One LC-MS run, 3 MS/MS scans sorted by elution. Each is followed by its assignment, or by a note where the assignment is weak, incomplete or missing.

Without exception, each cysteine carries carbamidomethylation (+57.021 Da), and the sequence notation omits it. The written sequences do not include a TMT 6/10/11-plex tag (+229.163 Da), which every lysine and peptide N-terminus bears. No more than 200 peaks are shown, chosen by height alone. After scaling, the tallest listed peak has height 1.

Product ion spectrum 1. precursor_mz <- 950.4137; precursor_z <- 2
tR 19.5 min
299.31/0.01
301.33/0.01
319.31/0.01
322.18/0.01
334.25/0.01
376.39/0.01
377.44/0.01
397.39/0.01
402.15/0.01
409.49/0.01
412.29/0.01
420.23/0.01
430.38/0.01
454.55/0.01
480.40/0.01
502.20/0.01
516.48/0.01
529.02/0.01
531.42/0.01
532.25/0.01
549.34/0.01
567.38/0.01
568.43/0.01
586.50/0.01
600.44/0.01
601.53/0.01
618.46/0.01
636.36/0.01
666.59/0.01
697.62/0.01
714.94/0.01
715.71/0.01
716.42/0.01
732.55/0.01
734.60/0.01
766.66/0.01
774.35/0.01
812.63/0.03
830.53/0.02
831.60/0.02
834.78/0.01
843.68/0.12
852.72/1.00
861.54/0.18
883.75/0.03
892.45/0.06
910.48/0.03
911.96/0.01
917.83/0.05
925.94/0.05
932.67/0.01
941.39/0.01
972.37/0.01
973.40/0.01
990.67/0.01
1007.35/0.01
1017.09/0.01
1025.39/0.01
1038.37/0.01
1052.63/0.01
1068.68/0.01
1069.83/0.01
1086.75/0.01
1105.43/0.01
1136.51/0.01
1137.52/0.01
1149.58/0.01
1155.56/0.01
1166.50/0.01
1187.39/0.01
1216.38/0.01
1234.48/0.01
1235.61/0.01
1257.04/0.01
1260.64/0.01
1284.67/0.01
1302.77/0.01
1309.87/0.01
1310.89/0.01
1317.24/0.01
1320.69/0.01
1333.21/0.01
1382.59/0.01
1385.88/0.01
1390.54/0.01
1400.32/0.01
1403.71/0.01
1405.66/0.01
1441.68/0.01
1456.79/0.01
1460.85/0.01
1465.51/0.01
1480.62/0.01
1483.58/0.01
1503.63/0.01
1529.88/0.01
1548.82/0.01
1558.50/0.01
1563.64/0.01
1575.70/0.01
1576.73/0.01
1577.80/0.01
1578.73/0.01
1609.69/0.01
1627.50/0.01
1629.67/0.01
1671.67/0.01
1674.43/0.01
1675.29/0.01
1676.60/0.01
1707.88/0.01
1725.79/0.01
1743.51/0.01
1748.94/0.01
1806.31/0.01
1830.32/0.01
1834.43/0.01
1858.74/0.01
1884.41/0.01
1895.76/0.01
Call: S[Phospho]LREDQQSFTGS[Phospho]R
Confidence: 0.20
Next best: S[Phospho]LREDQQS[Phospho]FTGSR 0.20; SLREDQQS[Phospho]FTGS[Phospho]R 0.05; S[Phospho]LREDQQSFT[Phospho]GSR 0.05; something unlisted 0.50
Annotation, assuming the first: 812.63 b5-H3PO4; 910.48 b5

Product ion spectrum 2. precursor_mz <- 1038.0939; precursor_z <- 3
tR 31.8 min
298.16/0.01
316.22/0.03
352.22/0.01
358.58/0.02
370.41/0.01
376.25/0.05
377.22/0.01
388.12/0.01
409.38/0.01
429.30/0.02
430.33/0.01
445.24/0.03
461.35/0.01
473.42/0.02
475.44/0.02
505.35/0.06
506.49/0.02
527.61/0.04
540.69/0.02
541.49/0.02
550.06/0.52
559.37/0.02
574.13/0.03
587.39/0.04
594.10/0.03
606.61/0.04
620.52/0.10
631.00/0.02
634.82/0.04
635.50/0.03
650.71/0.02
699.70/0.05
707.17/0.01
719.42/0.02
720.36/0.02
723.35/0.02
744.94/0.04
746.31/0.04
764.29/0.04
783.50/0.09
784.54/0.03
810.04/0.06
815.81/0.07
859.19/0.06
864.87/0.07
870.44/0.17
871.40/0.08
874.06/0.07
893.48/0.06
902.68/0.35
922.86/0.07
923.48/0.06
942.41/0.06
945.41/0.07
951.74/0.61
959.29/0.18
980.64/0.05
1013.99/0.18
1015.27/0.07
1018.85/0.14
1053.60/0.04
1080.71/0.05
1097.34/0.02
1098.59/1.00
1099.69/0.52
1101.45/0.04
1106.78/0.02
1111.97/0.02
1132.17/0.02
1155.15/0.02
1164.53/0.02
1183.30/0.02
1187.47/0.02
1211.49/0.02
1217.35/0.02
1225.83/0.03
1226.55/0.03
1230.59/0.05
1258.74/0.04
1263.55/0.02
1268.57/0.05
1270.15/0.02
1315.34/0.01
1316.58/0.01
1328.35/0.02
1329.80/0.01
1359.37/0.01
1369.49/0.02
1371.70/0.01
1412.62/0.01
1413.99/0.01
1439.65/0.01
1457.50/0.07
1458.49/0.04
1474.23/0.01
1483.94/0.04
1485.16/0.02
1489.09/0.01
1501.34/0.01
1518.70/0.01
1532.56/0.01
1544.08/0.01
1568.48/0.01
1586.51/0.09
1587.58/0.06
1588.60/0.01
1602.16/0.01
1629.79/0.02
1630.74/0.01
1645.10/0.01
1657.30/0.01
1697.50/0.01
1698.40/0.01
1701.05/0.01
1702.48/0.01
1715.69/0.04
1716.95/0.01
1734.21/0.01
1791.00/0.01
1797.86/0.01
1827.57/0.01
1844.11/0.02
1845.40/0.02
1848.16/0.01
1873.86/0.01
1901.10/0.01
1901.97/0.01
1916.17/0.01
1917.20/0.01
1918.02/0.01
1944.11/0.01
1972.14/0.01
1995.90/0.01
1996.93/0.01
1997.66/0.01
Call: QASAS[Phospho]Y[Phospho]DSEEEEEGLPMSYDEK
Confidence: 0.35
Next best: QASAS[Phospho]YDS[Phospho]EEEEEGLPMSYDEK 0.20; QAS[Phospho]AS[Phospho]YDSEEEEEGLPMSYDEK 0.20; QASASY[Phospho]DS[Phospho]EEEEEGLPMSYDEK 0.15
Annotation, assuming the first: 376.25 y1; 377.22 y1 isotope; 429.30 b2; 430.33 b2 isotope; 505.35 y2; 506.49 y2 isotope; 550.06 y7(2+); 587.39 b4; 620.52 y3; 634.82 y9(2+); 744.94 b11-H3PO4(2+); 783.50 y4; 784.54 y4 isotope; 870.44 y5; 871.40 y5 isotope; 874.06 b13-H3PO4(2+); 902.68 b14-H3PO4(2+); 922.86 b13(2+); 942.41 b14-H2O(2+); 951.74 b14(2+); 959.29 b15-H3PO4(2+); 1098.59 y7; 1099.69 y7 isotope; 1101.45 b8-H3PO4; 1230.59 b9-H3PO4; 1268.57 y9; 1457.50 b10; 1458.49 b10 isotope; 1586.51 b11; 1587.58 b11 isotope; 1715.69 b12

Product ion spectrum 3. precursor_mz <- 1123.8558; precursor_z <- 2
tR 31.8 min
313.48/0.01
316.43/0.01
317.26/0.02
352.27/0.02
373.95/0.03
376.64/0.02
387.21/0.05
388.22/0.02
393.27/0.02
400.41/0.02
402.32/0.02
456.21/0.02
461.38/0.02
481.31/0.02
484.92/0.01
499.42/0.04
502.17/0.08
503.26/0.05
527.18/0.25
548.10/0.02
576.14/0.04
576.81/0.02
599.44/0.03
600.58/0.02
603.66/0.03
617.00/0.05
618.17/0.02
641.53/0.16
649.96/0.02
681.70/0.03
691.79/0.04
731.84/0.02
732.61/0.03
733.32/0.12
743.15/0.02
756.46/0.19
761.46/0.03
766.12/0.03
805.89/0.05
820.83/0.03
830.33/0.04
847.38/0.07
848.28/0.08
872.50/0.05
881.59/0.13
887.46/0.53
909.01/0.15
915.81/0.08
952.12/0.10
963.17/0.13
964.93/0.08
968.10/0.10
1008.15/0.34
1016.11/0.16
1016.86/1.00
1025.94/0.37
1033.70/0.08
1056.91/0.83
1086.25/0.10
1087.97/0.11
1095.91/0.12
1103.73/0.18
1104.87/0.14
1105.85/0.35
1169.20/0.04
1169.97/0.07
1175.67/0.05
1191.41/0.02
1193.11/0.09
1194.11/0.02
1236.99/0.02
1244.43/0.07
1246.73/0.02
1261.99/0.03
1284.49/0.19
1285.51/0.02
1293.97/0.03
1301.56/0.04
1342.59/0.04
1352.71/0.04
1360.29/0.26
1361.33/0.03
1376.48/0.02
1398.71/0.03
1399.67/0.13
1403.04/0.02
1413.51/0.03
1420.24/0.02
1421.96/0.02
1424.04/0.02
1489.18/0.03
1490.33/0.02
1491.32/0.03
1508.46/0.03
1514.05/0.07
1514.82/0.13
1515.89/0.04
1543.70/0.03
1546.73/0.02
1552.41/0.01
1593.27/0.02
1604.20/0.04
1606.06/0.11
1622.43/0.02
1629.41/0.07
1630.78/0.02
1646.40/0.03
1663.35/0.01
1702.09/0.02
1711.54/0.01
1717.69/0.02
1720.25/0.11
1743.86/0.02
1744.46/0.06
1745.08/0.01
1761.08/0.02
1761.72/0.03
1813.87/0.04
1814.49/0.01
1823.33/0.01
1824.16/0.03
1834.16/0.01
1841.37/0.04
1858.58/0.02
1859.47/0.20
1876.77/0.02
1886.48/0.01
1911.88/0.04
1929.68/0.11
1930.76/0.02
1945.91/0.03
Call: SPLNDMS[Phospho]DDDDDDDS[Phospho]SD
Confidence: 0.70
Next best: SPLNDMS[Phospho]DDDDDDDSS[Phospho]D 0.25
Annotation, assuming the first: 317.26 b1; 499.42 a3; 527.18 b3; 641.53 b4; 733.32 y6; 756.46 b5; 830.33 y7-H2O; 848.28 y7; 887.46 b6; 963.17 y8; 1193.11 y10; 1194.11 y10 isotope; 1284.49 b9; 1285.51 b9 isotope; 1301.56 b10-H3PO4; 1360.29 y11; 1361.33 y11 isotope; 1399.67 b10; 1491.32 y12; 1508.46 y13-H3PO4; 1514.82 b11; 1515.89 b11 isotope; 1606.06 y13; 1622.43 y14-H3PO4; 1629.41 b12; 1720.25 y14; 1744.46 b13; 1761.72 b14-H3PO4; 1859.47 b14

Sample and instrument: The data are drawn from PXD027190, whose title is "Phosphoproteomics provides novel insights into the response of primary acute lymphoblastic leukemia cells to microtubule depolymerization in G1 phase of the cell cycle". The sample analysed here came from Homo sapiens. The study asks which protein expression and phosphorylation changes follow microtubule depolymerization by vincristine in G1-phase primary acute lymphoblastic leukemia cells. Elutriated G1 cells were treated with vehicle or vincristine for 12 h, with or without palbociclib pretreatment to block death induction, in biological triplicate and measured by TMT-multiplexed phosphoproteomics and total proteomics. Sample conditions: strain: ALL-5 primary acute lymphoblastic leukemia cells; material: cells (G1 phase, elutriated); health: acute lymphoblastic leukemia; medium: Iscove's Modified Dulbecco's Medium with supplements; extract: phosphopeptide enriched (TiO2 and Fe-NTA). The peptides come from proteins digested with trypsin. Instrument for these spectra: Orbitrap Fusion Lumos. Fragment tolerance: 0.5 m/z.